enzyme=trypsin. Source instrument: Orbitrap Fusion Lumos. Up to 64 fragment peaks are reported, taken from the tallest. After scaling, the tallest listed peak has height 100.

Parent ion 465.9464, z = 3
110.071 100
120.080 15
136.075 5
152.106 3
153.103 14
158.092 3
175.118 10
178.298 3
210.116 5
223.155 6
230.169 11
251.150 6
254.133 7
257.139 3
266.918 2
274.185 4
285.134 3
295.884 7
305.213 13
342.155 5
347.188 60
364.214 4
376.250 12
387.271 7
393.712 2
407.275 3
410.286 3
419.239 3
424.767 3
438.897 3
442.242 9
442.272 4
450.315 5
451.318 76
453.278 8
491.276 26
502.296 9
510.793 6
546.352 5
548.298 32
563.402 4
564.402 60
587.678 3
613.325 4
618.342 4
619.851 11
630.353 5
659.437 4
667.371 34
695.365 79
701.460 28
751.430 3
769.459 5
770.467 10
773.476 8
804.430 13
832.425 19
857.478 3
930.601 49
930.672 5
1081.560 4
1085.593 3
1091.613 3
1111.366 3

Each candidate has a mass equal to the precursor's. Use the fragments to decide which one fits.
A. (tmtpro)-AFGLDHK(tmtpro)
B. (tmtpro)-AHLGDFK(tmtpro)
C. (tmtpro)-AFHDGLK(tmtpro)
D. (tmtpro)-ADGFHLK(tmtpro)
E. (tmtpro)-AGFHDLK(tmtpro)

It's D: (tmtpro)-ADGFHLK(tmtpro). Number of matched b and y ions: 3 for A, 4 for B, 5 for C, 11 for D and 5 for E.

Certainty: secure
Annotation: {"110.071": "imm H", "120.080": "imm F", "223.155": "int(HL-CO)", "251.150": "int(HL)", "257.139": "int(FH-CO)", "285.134": "int(FH)", "305.213": "cleaved tag", "342.155": "int(GFH)", "376.250": "b1", "424.767": "y4++", "451.318": "y1", "453.278": "y5++", "491.276": "b2", "510.793": "y6++", "548.298": "b3", "564.402": "y2", "667.371": "a4", "695.365": "b4", "701.460": "y3", "804.430": "a5", "832.425": "b5"}